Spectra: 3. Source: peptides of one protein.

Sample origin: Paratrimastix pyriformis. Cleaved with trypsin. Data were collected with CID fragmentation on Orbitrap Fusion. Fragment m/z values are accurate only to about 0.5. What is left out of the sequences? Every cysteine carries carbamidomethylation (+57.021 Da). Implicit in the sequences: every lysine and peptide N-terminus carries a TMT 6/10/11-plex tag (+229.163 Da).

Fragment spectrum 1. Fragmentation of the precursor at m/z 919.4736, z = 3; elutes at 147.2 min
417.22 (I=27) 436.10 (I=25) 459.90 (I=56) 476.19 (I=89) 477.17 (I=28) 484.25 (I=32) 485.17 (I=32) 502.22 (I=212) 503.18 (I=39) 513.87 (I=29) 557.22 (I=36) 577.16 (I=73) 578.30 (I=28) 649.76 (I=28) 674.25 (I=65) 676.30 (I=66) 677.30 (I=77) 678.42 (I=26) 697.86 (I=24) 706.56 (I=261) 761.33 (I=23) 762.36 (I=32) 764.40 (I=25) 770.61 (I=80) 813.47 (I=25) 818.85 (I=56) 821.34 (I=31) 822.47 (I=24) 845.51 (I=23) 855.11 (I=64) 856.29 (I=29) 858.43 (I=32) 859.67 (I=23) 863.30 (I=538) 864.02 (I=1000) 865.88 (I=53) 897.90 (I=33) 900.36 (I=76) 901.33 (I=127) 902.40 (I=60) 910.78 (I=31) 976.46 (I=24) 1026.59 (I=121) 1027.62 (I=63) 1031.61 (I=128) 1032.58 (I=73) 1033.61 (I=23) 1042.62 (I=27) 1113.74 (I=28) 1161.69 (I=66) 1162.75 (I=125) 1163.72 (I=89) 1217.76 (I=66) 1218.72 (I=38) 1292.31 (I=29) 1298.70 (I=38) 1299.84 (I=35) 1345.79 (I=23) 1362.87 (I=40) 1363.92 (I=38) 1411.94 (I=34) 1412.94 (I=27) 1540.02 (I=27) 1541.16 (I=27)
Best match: FVNSSVYSGQLQWIPFGDQQAR [99%]
Marked peaks: [(476.19, "b2"), (477.17, "b2 iso1"), (484.25, "y4-H2O"), (485.17, "y4-NH3"), (502.22, "y4"), (503.18, "y4 iso1"), (674.25, "y6"), (677.30, "b4"), (678.42, "b4 iso1"), (706.56, "b11^2+"), (764.40, "b5"), (770.61, "b12^2+"), (821.34, "y7"), (845.51, "b6-H2O"), (863.30, "b13^2+ or b6"), (865.88, "y15^2+"), (900.36, "y8-H2O"), (901.33, "y8-NH3"), (902.40, "y8-NH3 iso1"), (1026.59, "b7"), (1027.62, "b7 iso1"), (1031.61, "y9"), (1032.58, "y9 iso1"), (1298.70, "b10"), (1299.84, "b10 iso1"), (1345.79, "y11")]

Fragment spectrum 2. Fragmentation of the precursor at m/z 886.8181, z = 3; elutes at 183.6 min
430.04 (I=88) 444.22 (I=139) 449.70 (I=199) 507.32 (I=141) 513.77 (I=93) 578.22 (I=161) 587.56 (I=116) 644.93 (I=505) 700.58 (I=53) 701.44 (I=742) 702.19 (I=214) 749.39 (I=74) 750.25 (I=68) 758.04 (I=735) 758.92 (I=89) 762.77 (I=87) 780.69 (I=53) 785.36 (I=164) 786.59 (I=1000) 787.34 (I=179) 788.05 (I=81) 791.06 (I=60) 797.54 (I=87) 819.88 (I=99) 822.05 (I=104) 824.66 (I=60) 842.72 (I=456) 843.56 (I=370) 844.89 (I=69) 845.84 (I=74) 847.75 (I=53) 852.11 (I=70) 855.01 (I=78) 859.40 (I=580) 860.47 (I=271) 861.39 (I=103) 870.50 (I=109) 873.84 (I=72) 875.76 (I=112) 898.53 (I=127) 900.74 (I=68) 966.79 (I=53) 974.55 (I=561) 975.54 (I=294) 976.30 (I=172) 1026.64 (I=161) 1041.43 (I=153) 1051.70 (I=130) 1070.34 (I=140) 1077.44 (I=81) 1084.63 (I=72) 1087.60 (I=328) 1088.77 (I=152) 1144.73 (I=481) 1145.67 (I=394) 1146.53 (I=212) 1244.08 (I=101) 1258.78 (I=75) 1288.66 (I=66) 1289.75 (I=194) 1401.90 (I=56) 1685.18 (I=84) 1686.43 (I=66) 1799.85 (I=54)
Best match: LTPDEIQFDLIGIDPAIANAFR [99%]
Marked peaks: [(444.22, "b2"), (507.32, "y4"), (513.77, "b7^2+"), (578.22, "y5"), (587.56, "b8^2+"), (644.93, "b9^2+"), (701.44, "b10^2+"), (758.04, "b11^2+"), (785.36, "b5"), (786.59, "b12^2+"), (842.72, "b13^2+"), (859.40, "y8"), (860.47, "y8 iso1"), (870.50, "a6"), (898.53, "b6"), (900.74, "b14^2+"), (974.55, "y9"), (975.54, "y9 iso1"), (1026.64, "b7"), (1041.43, "b17^2+"), (1087.60, "y10"), (1088.77, "y10 iso1"), (1144.73, "y11"), (1145.67, "y11 iso1"), (1288.66, "b9"), (1401.90, "b10"), (1685.18, "b13"), (1799.85, "b14")]

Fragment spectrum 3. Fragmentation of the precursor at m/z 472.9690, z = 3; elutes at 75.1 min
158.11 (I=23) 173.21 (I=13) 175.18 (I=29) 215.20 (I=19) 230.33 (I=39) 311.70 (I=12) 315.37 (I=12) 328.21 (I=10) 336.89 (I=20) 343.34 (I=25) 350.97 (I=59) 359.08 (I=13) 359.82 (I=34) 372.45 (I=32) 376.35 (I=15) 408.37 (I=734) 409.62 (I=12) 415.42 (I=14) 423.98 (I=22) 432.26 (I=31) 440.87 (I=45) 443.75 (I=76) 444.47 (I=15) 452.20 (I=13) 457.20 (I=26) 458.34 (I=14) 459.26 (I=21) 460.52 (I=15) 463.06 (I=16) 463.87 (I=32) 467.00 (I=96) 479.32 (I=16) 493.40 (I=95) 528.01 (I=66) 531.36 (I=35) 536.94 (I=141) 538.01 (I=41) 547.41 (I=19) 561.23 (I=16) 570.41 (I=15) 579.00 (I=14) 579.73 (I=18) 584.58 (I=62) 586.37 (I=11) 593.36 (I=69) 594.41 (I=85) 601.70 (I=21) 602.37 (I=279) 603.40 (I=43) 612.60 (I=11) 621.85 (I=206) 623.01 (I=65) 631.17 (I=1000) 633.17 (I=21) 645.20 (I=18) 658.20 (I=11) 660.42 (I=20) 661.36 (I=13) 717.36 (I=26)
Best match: LKDAVSLGR [99%]
Marked peaks: [(158.11, "y1-NH3"), (175.18, "y1"), (343.34, "b1"), (408.37, "b3^2+"), (432.26, "y4"), (443.75, "b4^2+"), (467.00, "parent-H2O^3+"), (493.40, "b5^2+"), (531.36, "y5"), (536.94, "b6^2+"), (593.36, "b7^2+"), (602.37, "y6"), (603.40, "y6 iso1"), (621.85, "b8^2+"), (717.36, "y7")]

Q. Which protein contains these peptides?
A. DNA-directed RNA polymerases I and III subunit RPAC1 (PAPYR_4274, A0ABQ8UMP2).

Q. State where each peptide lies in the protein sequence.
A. LTPDEIQFDLIGIDPAIANAFR (60-81), FVNSSVYSGQLQWIPFGDQQAR (165-186), LKDAVSLGR (302-310).

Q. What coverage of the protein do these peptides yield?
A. That is 53 of 352 residues, so 15%.